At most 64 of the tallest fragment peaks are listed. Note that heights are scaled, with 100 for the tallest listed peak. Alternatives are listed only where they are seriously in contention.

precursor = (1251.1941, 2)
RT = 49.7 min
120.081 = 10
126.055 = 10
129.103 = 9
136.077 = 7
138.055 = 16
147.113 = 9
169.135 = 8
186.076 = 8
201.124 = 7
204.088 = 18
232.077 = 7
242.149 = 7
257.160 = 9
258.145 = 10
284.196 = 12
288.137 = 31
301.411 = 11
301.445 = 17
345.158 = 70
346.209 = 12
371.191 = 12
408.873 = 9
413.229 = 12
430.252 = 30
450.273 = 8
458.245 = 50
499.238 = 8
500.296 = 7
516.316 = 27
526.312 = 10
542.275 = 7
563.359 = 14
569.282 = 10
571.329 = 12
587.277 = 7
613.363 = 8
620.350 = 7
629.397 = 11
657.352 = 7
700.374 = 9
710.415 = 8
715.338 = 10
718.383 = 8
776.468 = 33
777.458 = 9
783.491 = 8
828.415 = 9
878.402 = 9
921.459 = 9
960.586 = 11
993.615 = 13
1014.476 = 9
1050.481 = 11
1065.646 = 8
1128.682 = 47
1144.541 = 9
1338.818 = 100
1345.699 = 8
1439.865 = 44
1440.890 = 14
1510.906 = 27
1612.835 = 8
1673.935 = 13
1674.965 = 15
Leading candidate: [Carbamyl]-LMGLIEQYATPLPAAIFLGLAQK
How sure: 0.90
Could also be: nothing close
Theoretical neutral mass: 2500.3764 Da; Error: -1.1 ppm; Intensity explained: 63%; Observed mass: 2500.374 Da
Peak assignments: 1338.818 = y13; 345.158 = b3; 458.245 = b4; 1128.682 = y11; 1439.865 = y14; 776.468 = y7; 288.137 = b2; 430.252 = a4; 516.316 = y5; 1510.906 = y15; 563.359 = int. PLPAAI; 346.209 = y3; 284.196 = int. GLI; 371.191 = int. IEQ; 571.329 = b5; 960.586 = y9; 629.397 = y6; 120.081 = Imm-F; 258.145 = y2-NH3; 257.160 = y2-H2O; 129.103 = a1; 147.113 = y1; 700.374 = b6; 1612.835 = b15; 450.273 = int. PLPAA; 136.077 = Imm-Y; 242.149 = int. GLA

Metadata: The specimen is from Equus caballus. Experimental condition: material: embryo (conceptus). The proteins were cleaved with trypsin. Recorded with HCD fragmentation (instrument: Q Exactive HF).